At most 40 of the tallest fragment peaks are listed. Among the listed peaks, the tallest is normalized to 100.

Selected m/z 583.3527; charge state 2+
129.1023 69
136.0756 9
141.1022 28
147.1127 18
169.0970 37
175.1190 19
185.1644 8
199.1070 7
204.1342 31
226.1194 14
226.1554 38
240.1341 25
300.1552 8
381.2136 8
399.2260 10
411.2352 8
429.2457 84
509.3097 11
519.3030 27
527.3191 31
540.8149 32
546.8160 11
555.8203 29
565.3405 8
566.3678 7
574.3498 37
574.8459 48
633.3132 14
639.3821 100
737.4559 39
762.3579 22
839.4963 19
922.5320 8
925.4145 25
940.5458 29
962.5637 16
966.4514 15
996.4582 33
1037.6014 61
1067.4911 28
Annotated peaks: 147.11 = y1, 204.13 = y2, 429.25 = y4, 639.38 = y6, 839.50 = y8, 940.55 = y9, 1037.60 = y10, 519.30 = y10++, 226.16 = b2, 527.32 = b5, 737.46 = b7, 962.56 = b9, 129.10 = y1-H2O, 411.24 = y4-H2O, 922.53 = y9-H2O, 509.31 = b5-H2O, 574.35 = parent-H2O++, 199.11 = internal PT, 226.12 = internal PQ, 300.16 = internal PTT, 399.23 = internal PTTV, 574.85 = parent-H2O++ iso1
Interpretation: KPTTVPLPQGK [0.99]
PTMs: none
Chemical formula: C53H92N14O15
Monoisotopic mass: 1164.6867 Da
Precursor error: +3.6 ppm
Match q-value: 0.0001
Protein match: SEC63 homolog, protein translocation regulator (Sec63, A0A8I5ZYJ9)
Species: Rattus norvegicus

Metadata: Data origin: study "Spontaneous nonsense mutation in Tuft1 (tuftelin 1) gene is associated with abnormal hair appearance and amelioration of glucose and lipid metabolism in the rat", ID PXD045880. The biological material was derived from Rattus norvegicus. Recorded for this sample: strain: BXH6 recombinant inbred; material: liver; genotype: Tuft1 nonsense mutant. Proteolytic enzyme: trypsin. Setup: Orbitrap Exploris 480, HCD.